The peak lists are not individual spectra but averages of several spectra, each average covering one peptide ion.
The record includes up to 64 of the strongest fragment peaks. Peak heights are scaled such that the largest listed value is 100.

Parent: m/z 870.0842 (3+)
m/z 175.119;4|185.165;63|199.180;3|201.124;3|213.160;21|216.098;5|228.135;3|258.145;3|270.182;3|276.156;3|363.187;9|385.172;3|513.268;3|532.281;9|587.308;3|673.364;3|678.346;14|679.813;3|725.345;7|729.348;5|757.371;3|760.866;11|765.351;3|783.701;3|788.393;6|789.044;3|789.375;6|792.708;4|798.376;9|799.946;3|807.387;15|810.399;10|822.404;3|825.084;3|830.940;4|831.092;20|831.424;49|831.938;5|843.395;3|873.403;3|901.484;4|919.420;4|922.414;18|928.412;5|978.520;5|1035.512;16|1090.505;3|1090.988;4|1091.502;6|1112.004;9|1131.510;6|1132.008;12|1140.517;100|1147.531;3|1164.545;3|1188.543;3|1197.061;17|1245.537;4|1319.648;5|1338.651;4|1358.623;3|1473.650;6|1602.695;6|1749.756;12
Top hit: VLGC(cam)QAVTC(cam)VAREELDEFPASEK, 99%
Theoretical neutral mass: 2607.2309 Da
Protein match: NAD-dependent dihydropyrimidine dehydrogenase subunit PreT (preT, P76440)
Taxon: Escherichia coli
Order taken from the database: V1-L2, C4-C9, R12-E13, E14-L15, F18-A20, E22-K23
Peak labels:
185.165  a2
213.160  b2
258.145  y2-H2O
270.182  b3
276.156  y2
363.187  y3
385.172  internal PASE
513.268  y5-H2O
678.346  y6
725.345  y12^2+
760.866  y13^2+
789.375  y7-H2O
807.387  y7
810.399  y14^2+
922.414  y8
1164.545  y10

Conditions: The origin of the sample is Escherichia coli. Acquired with HCD fragmentation.